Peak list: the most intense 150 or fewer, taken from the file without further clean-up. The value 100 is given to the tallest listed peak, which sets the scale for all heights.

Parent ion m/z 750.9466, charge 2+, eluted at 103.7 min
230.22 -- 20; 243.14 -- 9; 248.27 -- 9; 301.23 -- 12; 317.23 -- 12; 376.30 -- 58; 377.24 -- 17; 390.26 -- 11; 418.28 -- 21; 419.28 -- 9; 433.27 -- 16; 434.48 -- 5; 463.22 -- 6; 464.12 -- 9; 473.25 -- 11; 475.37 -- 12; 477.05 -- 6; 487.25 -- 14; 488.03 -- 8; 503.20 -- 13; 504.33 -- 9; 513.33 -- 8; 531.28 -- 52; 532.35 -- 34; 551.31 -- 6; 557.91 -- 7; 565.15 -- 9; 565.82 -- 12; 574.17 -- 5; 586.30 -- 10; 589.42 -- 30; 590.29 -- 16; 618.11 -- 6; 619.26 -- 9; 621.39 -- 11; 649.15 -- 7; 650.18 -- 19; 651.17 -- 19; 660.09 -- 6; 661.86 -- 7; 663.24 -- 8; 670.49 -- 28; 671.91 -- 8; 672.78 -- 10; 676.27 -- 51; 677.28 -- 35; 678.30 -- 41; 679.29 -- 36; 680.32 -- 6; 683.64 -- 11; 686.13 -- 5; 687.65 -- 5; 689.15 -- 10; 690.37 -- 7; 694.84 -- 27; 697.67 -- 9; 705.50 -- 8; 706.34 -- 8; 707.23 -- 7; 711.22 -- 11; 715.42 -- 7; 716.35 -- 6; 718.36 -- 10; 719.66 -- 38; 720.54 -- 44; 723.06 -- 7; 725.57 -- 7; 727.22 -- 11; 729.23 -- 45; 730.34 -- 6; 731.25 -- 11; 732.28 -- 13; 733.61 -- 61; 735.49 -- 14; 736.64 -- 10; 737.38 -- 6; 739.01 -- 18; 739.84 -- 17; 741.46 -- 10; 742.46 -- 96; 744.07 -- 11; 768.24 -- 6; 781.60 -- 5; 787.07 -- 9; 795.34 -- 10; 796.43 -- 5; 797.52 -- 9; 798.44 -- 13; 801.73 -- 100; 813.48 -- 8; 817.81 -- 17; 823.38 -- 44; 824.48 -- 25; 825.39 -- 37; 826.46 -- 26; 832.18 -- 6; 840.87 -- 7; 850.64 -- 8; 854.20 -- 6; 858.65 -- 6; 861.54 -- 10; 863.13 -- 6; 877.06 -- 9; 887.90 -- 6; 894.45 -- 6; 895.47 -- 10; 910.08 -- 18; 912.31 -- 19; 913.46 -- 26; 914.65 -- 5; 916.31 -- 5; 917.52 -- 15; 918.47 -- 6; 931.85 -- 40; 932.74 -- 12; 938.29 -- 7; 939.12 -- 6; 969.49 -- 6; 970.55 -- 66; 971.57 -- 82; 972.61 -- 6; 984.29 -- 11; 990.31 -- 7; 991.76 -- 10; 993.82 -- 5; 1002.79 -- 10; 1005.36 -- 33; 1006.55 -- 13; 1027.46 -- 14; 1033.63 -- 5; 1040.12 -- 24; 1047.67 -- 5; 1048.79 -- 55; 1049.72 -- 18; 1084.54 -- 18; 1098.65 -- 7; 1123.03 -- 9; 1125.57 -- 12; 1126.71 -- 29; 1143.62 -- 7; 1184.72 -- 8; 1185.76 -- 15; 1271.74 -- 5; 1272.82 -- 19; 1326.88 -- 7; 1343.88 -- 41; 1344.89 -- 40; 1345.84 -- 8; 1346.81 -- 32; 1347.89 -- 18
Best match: (tmt)-STIFFSGGVK(tmt)
Probability: 99%
Runners-up: none
Formula: C65[13C]8H115N13[15N]2O18 | Mass error: +2.2 ppm | Protein match: MORN repeat-containing protein 3 (PAPYR_236, A0ABQ8UV72) | Location: 27-36
Fragment assignments: 376.30 -> y_1, 475.37 -> y_2, 589.42 -> y_4, 676.27 -> y_5, 823.38 -> y_6, 970.55 -> y_7, 1184.72 -> y_9, 317.23 -> b_1, 418.28 -> b_2, 531.28 -> b_3, 678.30 -> b_4, 825.39 -> b_5, 912.31 -> b_6, 969.49 -> b_7, 1125.57 -> b_9, 513.33 -> b_3-H2O, 894.45 -> b_6-H2O, 390.26 -> a_2, 503.20 -> a_3, 377.24 -> y_1 isotope, 824.48 -> y_6 isotope

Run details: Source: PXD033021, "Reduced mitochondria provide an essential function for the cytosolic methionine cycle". This one is from Paratrimastix pyriformis. Protease for the digest: trypsin. Recorded with CID fragmentation (instrument: Orbitrap Fusion). Fragment m/z values are accurate only to about 0.5.